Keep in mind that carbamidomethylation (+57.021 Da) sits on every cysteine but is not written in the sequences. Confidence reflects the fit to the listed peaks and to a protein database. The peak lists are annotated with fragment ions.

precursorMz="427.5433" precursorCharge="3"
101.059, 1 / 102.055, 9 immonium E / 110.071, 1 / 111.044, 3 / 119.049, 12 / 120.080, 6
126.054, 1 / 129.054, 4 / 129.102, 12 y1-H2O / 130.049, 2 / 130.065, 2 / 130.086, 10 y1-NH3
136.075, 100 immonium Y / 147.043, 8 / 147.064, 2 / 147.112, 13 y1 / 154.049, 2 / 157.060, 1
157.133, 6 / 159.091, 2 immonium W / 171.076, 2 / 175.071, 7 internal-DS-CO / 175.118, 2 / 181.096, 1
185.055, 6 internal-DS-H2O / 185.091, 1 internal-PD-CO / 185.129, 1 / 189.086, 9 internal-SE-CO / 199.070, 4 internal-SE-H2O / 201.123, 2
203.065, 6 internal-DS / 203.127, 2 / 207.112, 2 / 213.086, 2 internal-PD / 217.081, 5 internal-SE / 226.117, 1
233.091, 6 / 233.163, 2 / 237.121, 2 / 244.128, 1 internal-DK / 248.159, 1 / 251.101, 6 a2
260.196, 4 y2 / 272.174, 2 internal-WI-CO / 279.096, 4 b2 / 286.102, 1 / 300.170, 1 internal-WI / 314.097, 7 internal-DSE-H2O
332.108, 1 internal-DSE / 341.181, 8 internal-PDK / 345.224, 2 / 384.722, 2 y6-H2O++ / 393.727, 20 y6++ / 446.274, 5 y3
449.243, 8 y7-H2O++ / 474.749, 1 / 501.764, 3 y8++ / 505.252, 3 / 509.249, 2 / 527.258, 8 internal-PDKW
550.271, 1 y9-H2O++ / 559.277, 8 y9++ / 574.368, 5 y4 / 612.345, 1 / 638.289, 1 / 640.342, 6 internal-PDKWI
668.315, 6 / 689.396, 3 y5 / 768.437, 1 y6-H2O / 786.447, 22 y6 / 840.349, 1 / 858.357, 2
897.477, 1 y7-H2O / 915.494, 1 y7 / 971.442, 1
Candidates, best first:
- YDSEPDKWIK: near certain, 99%
Precursor error: -0.3 ppm | Cleavages seen: 9 of 9 | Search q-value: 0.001 | Species: Dictyostelium discoideum | Measured neutral mass: 1279.608 Da

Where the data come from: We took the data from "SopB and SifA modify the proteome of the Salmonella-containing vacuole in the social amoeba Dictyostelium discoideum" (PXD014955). Species in the dataset: Dictyostelium discoideum and Salmonella enterica subsp. enterica serovar Typhimurium str. 14028S. Protease: trypsin. Setup: Q Exactive, HCD.